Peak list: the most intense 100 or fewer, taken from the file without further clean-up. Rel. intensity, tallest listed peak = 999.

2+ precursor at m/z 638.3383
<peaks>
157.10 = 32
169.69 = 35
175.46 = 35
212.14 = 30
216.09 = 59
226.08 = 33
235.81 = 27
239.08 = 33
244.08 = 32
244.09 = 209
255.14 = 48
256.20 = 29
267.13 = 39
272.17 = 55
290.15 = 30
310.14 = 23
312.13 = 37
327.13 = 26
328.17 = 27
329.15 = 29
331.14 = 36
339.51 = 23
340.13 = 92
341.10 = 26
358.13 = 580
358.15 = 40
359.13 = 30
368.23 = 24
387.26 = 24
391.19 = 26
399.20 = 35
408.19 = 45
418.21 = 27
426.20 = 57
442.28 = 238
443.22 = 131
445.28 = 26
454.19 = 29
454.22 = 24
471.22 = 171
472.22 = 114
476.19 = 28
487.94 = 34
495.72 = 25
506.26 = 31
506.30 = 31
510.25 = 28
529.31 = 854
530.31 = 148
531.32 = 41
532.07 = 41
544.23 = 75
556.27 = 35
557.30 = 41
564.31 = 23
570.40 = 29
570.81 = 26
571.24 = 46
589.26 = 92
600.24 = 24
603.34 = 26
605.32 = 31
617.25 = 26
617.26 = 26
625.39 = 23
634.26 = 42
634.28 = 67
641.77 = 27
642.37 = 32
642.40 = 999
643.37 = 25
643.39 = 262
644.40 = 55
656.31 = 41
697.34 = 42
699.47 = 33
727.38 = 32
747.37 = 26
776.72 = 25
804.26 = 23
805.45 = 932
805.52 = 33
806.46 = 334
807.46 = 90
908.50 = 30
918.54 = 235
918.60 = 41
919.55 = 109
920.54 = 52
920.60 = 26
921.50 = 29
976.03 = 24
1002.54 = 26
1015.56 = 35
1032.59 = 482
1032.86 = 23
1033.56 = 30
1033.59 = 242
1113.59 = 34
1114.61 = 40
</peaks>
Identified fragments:
272.17  y2
442.28  y4
529.31  y5
642.40  y6
805.45  y7
918.54  y8
1032.59  y9
244.09  b2
358.13  b3
471.22  b4
634.28  b5
747.37  b6
255.14  y2-NH3
368.23  y3-NH3
1015.56  y9-NH3
226.08  b2-H2O
340.13  b3-H2O
341.10  b3-NH3
454.19  b4-NH3
617.26  b5-NH3
216.09  a2
443.22  a4
391.19  internal NLY
472.22  b4 isotope
530.31  y5 isotope
531.32  y5 2nd isotope
643.39  y6 isotope
919.55  y8 isotope
1033.59  y9 isotope
Likeliest peptide: [Carbamidomethyl]-DANLYISGLPR
Confidence: uncertain, 45%
Other contenders: D[Carbamidomethyl]ANLYISGLPR, outside chance, 15%; anything else, uncertain, 40%
Measured neutral mass: 1274.662 Da

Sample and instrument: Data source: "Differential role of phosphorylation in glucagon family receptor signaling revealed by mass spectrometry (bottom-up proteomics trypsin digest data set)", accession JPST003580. Taxon: Homo sapiens. Sample conditions: strain: FreeStyle 293-F; material: cells; treatment: biotinylated GCGR agonist; dose: 1 µM; time: 10 min. The digesting enzyme was trypsin.